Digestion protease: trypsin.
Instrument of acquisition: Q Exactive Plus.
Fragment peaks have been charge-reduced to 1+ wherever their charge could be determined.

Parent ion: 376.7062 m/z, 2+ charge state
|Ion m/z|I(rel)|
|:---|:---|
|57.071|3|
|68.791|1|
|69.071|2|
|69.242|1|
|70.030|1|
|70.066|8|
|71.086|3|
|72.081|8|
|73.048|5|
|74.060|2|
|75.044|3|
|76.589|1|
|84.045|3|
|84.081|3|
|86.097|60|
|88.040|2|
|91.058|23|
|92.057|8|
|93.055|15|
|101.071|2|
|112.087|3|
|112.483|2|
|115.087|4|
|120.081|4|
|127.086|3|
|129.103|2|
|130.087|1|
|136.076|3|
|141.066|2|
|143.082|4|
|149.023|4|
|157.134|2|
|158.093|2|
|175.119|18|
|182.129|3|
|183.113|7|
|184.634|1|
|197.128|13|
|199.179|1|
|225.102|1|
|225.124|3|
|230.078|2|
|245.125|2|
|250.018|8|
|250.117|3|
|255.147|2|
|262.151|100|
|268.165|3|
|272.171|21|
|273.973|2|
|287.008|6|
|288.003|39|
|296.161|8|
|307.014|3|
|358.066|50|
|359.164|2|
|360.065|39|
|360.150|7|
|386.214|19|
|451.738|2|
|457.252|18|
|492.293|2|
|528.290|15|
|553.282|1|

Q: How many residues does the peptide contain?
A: A total of 7 residues.

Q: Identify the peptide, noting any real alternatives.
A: (-17.03)-QLAANPR
ID confidence: 98%

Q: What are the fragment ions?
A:
  86.10 imm L/I
  272.17 y(2)
  386.21 y(3)
  457.25 y(4)
  175.12 y(1)
  528.29 y(5)
  197.13 a(2)
  296.16 b(3)
  70.07 imm P
  268.17 a(3)
  112.09 imm R-NH3
  84.05 a(1)
  225.12 b(2)
  255.15 y(2)-NH3
  158.09 y(1)-NH3
  101.07 imm Q

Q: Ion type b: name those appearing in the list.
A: b2 and b3.

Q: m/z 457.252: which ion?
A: The signal at m/z 457.252 is annotated y(4): the last 4 residues (ANPR), charge 1+.

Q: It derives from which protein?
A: Pyridoxine/pyridoxamine 5'-phosphate oxidase (pdxH, Q9I4S5), residues 89 to 95.

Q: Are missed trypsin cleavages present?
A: It has none.